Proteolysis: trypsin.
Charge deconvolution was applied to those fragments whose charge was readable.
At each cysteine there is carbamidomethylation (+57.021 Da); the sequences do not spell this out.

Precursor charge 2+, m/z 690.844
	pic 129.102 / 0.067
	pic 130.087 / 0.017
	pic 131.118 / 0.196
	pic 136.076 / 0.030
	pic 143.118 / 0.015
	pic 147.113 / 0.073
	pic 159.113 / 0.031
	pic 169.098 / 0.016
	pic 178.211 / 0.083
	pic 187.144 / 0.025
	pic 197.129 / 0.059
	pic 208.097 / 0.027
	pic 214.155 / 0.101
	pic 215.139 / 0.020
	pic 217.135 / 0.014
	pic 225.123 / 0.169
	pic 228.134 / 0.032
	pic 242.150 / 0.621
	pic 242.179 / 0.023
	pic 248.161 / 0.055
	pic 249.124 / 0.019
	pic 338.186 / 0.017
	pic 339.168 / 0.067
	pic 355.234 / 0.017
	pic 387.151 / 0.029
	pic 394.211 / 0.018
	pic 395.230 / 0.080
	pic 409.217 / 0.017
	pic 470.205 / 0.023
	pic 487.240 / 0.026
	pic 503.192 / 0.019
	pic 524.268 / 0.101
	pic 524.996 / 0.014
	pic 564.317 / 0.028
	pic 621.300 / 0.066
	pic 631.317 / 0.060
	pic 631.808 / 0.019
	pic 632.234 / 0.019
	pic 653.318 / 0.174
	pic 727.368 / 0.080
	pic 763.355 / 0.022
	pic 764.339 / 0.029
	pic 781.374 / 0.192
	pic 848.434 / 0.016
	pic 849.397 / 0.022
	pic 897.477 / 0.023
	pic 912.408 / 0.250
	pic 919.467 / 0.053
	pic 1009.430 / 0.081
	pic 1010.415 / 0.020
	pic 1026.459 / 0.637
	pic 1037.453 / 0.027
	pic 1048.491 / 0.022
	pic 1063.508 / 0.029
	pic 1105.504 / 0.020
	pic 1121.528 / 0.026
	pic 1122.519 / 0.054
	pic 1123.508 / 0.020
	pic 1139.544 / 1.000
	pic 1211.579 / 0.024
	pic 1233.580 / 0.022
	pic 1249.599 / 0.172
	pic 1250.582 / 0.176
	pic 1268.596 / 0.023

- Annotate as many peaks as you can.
  y_1-H2O = 129.102 | y_1-NH3 = 130.087 | y_1 = 147.113 | a_2 = 214.155 | b_2-NH3 = 225.123 | int. IN = 228.134 | b_2 = 242.150 | y_2 = 248.161 | int. FT = 249.124 | b_3 = 355.234 | int. QEE = 387.151 | y_3 = 395.230 | int. NMQE = 503.192 | y_4 = 524.268 | y_5 = 653.318 | y_6 = 781.374 | y_7 = 912.408 | y_8-NH3 = 1009.430 | y_8 = 1026.459 | y_9-H2O = 1121.528 | y_9-NH3 = 1122.519 | y_9 = 1139.544 | y_10-H2O = 1249.599 | y_10-NH3 = 1250.582

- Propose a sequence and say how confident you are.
  IQINMQEEFTK
Estimated confidence: almost certain